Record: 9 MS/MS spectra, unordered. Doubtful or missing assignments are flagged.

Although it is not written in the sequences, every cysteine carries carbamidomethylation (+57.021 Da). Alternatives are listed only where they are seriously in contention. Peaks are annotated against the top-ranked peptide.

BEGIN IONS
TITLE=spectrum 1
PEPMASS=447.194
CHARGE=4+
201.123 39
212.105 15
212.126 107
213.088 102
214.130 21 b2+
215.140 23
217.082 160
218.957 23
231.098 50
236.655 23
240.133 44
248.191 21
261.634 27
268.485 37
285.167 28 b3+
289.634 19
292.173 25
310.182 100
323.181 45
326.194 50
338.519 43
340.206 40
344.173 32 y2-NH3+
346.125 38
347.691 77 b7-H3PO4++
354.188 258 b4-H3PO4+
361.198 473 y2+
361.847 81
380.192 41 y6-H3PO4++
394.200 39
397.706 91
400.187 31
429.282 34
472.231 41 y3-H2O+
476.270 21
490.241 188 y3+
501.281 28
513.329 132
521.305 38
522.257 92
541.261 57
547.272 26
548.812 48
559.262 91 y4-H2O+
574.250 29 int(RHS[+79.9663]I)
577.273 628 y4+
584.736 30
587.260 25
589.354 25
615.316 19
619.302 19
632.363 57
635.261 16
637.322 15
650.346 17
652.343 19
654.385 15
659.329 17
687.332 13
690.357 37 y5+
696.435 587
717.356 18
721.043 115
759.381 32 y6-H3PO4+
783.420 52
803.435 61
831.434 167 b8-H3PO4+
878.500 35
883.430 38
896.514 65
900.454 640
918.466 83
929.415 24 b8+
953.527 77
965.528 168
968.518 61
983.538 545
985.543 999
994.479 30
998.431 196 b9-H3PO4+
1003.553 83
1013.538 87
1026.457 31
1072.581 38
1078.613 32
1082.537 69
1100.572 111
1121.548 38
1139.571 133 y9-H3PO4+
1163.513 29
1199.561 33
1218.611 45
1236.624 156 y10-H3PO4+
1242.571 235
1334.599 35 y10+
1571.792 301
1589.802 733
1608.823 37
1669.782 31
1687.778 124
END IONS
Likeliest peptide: RGAS[+79.9663]PSRHS[+79.9663]ISEWR
ID confidence: 0.98
Next best: n/a
Modified residues: phosphorylation on S4 and phosphorylation on S9; Source protein: Membrane-associated phosphatidylinositol transfer protein 2 (PITPNM2, Q9BZ72); Location: 316-329; Precursor neutral mass: 1784.747 Da

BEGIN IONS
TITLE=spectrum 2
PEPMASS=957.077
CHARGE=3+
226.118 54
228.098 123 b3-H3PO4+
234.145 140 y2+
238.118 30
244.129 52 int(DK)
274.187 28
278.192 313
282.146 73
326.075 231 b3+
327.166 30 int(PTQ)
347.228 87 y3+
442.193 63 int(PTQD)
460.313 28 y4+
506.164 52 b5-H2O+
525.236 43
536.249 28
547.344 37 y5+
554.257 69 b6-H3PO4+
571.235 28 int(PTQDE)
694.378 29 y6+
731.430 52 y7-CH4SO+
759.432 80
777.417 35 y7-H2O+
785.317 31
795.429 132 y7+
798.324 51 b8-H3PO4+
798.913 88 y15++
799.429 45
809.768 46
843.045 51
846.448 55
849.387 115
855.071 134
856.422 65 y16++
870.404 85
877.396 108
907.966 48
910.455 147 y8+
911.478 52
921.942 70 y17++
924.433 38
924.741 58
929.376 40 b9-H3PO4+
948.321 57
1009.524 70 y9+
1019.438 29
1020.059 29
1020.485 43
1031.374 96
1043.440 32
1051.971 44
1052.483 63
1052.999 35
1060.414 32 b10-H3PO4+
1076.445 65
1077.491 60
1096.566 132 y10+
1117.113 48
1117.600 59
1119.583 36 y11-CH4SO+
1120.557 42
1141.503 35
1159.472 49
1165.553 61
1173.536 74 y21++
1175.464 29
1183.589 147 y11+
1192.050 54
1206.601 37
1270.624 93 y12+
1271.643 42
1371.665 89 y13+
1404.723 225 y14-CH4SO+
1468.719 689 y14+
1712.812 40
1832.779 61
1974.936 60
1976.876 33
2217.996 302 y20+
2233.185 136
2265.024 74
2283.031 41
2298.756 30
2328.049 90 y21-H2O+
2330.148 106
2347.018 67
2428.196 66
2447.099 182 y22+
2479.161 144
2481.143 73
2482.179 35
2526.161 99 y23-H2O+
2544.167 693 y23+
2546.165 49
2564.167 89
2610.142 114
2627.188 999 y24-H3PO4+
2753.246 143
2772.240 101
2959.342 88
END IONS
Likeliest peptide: SGT[+79.9663]PTQDEMMDKPTSSSVDTM[+15.9949]SLLSK
ID confidence: 0.55
Next best: S[+79.9663]GTPTQDEMMDKPTSSSVDTM[+15.9949]SLLSK [0.45]
The peaks do not settle the modification site.
Source protein: Regulation of nuclear pre-mRNA domain-containing protein 2 (RPRD2, Q5VT52); Location: 730-755; Precursor neutral mass: 2868.209 Da

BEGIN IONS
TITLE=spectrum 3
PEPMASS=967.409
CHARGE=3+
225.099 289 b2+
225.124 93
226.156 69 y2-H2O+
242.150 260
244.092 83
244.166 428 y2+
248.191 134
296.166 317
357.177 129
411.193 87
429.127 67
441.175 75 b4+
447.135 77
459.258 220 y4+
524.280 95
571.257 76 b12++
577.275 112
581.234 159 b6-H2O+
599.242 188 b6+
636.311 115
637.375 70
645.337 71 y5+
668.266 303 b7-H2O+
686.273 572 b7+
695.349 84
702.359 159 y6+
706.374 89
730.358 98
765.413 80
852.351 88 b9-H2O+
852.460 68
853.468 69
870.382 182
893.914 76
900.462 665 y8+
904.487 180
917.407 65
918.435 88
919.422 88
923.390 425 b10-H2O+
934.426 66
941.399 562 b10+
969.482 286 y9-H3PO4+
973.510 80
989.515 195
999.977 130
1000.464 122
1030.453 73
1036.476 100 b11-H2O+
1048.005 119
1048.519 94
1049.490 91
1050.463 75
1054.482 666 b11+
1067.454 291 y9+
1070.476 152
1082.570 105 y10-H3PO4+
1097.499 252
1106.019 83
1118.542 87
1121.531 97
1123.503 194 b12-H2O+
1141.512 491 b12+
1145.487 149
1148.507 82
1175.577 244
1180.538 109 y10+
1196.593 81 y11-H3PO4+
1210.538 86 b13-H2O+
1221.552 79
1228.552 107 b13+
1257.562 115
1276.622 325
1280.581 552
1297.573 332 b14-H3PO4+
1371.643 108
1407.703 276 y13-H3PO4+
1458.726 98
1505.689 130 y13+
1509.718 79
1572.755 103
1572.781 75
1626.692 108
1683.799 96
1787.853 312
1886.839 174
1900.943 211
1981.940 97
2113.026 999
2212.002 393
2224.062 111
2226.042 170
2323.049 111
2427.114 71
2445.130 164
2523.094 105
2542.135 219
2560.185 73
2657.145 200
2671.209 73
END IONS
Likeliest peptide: SHSESASPSALSSS[+79.9663]PNNLS[+79.9663]PTGWSQPK
ID confidence: 0.98
Next best: n/a
Modified residues: phosphorylation on S14 and phosphorylation on S19; Source protein: RAF proto-oncogene serine/threonine-protein kinase (RAF1, P04049); Location: 283-309; Precursor neutral mass: 2899.205 Da

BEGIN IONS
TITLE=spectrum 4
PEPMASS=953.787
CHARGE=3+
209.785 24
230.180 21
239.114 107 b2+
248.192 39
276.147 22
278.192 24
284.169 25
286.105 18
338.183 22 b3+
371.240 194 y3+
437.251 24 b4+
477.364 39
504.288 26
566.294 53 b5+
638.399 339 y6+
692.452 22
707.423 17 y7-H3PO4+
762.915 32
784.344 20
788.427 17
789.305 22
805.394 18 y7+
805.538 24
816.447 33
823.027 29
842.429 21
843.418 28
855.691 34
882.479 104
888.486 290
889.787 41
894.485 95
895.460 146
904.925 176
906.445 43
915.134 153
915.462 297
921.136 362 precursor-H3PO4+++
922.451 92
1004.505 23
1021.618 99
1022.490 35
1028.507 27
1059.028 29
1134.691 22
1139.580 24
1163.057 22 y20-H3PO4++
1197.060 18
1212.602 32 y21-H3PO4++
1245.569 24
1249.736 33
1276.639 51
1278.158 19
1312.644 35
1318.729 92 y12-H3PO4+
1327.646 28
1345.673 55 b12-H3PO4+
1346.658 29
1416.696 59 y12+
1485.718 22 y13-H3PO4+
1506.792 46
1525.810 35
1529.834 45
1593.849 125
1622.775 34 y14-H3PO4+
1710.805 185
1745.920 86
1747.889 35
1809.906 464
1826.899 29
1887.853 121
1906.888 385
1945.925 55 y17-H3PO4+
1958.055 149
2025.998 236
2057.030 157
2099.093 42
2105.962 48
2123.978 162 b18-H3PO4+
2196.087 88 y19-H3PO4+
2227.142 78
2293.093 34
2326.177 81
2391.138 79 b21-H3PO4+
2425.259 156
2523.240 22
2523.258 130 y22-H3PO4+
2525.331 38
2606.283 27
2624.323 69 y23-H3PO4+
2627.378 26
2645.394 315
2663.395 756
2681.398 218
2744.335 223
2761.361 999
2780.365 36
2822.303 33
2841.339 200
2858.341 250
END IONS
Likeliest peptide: HTVVEHLVSHHS[+79.9663]PQRTES[+79.9663]PGIPVR
ID confidence: 0.90
Next best: HTVVEHLVS[+79.9663]HHSPQRTES[+79.9663]PGIPVR [0.05]
The peaks do not settle the modification site.
Modified residues: phosphorylation on S12 and phosphorylation on S18; Source protein: Zinc finger protein 362 (ZNF362, Q5T0B9); Location: 393-416; Precursor neutral mass: 2858.339 Da

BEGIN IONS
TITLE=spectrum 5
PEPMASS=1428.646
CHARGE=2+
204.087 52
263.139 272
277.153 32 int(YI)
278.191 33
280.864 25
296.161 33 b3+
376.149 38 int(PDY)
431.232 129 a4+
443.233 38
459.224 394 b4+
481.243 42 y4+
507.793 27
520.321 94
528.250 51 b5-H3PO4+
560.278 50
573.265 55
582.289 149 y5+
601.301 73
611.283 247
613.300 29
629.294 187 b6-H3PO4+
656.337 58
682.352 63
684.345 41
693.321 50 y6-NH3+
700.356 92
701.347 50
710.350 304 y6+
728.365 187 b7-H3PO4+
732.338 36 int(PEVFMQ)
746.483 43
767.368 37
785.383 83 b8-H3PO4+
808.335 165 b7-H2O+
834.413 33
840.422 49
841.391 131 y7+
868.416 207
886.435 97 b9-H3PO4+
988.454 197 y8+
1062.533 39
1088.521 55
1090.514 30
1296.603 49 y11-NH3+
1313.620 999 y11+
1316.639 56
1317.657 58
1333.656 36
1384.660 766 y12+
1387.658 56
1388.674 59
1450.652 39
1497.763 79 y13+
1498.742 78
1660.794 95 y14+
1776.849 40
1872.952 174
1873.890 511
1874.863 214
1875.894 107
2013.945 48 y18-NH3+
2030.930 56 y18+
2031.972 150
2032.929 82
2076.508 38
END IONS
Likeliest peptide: [-17.0265]-QLAYS[+79.9663]TVGTPDYIAPEVFMQTGYNK
ID confidence: 0.80
Next best: [-17.0265]-QLAYST[+79.9663]VGTPDYIAPEVFMQTGYNK [0.15]
The peaks do not settle the modification site.
Source protein: Serine/threonine-protein kinase 38-like (STK38L, Q9Y2H1); Location: 278-302; Precursor neutral mass: 2855.277 Da

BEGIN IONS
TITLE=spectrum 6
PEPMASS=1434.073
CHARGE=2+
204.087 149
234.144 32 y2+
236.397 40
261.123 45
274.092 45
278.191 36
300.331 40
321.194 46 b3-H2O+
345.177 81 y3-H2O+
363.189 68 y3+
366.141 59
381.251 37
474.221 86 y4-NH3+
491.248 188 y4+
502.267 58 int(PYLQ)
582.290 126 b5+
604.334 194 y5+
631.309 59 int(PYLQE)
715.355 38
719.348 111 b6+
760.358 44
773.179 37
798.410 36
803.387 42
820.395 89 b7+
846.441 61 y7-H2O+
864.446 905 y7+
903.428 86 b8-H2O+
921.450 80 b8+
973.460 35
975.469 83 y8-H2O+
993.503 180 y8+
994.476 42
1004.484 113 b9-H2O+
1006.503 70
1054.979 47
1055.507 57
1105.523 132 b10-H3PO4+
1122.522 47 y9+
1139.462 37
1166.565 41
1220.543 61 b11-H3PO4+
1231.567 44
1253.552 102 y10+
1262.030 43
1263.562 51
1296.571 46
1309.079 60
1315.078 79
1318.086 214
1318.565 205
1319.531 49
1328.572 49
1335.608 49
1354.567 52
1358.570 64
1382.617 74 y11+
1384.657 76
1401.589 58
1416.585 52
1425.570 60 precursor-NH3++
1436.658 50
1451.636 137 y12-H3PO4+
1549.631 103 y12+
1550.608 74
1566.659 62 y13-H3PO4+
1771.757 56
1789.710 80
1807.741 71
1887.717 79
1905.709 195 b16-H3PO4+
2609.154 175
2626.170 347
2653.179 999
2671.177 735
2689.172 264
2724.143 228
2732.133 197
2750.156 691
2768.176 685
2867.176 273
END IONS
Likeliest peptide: LPQQDHTTTT[+79.9663]DS[+79.9663]EMEEPYLQESK
ID confidence: 0.50
Next best: LPQQDHTTT[+79.9663]TDS[+79.9663]EMEEPYLQESK [0.45]; LPQQDHTT[+79.9663]TTDS[+79.9663]EMEEPYLQESK [0.05]
The peaks do not settle the modification site.
Source protein: Polyhomeotic-like protein 2 (PHC2, Q8IXK0); Location: 610-632; Precursor neutral mass: 2866.131 Da

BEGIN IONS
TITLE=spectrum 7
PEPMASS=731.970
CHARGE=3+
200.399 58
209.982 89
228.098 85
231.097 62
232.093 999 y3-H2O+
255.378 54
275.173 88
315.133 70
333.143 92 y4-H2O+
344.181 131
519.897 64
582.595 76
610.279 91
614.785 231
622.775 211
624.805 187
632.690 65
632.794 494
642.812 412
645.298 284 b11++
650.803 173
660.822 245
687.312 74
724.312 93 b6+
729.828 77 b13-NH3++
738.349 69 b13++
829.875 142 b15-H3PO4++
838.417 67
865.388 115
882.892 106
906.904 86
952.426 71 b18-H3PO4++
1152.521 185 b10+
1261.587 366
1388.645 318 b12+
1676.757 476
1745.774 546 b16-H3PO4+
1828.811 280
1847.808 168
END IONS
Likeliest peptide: TSFNHHINSNHVSS[+79.9663]NSTGSS
ID confidence: 0.55
Next best: TSFNHHINSNHVS[+79.9663]SNSTGSS [0.15]; TSFNHHINSNHVSSNSTGS[+79.9663]S [0.05]; TSFNHHINSNHVSSNSTGSS[+79.9663] [0.05]
The peaks do not settle the modification site.
Source protein: G protein-coupled receptor kinase 5 (GRK5, P34947); Location: 571-590; Precursor neutral mass: 2192.888 Da

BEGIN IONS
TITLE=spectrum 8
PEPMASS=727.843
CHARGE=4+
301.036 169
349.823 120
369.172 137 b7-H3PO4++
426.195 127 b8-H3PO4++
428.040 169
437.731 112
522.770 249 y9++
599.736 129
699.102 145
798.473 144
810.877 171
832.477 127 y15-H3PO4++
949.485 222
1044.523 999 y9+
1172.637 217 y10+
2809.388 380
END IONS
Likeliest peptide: RTGS[+79.9663]DHTNPTS[+79.9663]PLLVKPSDLLEENK
ID confidence: 0.30
Next best: RT[+79.9663]GSDHTNPTS[+79.9663]PLLVKPSDLLEENK [0.15]; RTGSDHT[+79.9663]NPTS[+79.9663]PLLVKPSDLLEENK [0.10]
The peaks do not settle the modification site.
Precursor neutral mass: 2907.343 Da

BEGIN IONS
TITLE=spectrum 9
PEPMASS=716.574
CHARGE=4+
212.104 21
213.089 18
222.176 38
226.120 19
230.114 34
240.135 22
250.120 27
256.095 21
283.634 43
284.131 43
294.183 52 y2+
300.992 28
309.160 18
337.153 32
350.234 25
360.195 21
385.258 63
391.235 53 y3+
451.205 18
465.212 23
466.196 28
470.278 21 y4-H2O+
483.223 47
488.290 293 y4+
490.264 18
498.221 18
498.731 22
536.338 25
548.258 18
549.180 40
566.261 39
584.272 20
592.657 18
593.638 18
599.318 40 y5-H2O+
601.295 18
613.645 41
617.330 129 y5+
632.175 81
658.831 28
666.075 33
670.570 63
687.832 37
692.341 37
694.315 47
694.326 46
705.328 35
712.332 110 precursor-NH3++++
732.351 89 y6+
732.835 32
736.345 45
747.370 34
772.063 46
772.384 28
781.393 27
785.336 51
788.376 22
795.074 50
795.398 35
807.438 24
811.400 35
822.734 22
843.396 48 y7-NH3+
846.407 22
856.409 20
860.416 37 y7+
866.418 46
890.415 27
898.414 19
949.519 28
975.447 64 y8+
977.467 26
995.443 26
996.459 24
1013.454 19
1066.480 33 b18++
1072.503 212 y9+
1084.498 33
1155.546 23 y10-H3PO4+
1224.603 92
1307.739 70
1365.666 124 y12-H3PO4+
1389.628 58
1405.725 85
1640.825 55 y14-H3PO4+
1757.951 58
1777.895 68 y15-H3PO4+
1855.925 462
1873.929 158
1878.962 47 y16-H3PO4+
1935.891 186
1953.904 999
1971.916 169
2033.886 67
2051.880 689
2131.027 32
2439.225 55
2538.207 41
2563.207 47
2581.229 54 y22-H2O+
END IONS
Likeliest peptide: S[+79.9663]PTSPSHLTHFKPLT[+79.9663]PDQDEPPFK
ID confidence: 0.40
Next best: SPTS[+79.9663]PSHLTHFKPLT[+79.9663]PDQDEPPFK [0.30]; SPTSPSHLT[+79.9663]HFKPLT[+79.9663]PDQDEPPFK [0.10]; SPT[+79.9663]SPSHLTHFKPLT[+79.9663]PDQDEPPFK [0.05]
The peaks do not settle the modification site.
Source protein: 1-phosphatidylinositol 3-phosphate 5-kinase (PIKFYVE, Q9Y2I7); Location: 20-43; Precursor neutral mass: 2862.267 Da

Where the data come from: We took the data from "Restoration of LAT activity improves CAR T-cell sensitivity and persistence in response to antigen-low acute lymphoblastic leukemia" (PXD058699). The material is from Homo sapiens. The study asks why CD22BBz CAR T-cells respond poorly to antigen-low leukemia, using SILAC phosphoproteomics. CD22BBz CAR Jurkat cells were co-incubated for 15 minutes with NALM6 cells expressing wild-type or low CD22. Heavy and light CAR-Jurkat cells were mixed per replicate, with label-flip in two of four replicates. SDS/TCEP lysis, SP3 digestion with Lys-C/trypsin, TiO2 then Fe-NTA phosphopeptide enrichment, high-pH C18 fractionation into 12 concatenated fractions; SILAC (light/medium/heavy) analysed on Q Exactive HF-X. The protein sample was treated with trypsin for digestion. The mass spectrometer was Q Exactive HF-X. Note that fragments of known charge are reported as if singly charged.